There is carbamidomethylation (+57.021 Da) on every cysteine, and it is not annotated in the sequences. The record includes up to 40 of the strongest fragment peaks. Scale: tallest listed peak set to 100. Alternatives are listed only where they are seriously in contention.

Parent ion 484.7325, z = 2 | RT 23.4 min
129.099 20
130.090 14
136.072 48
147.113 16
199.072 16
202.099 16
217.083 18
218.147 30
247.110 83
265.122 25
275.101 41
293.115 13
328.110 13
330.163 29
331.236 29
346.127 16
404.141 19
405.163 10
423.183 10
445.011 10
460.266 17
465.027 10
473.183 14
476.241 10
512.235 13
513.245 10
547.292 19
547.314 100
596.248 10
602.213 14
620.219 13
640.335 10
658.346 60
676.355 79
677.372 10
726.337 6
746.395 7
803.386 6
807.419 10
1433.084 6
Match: EYESELAK - firm, 99%
Monoisotopic mass: 967.4498 Da
Mass error: +0.6 ppm
Neutral mass: 967.450 Da
Order taken from the database: E1-Y2, S4-E5, L6-A7
Annotation: y1 147.113; ES-H2O internal 199.072; ES internal 217.083; a2 265.122; b2-H2O 275.101; b2 293.115; y6-NH3^2 330.163; y3 331.236; ESE internal 346.127; b3-H2O 404.141; y5 547.314; b5-H2O 620.219; y6-H2O 658.346; y6 676.355

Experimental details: Digestion of the proteins employed trypsin. Data acquired on TripleTOF 5600.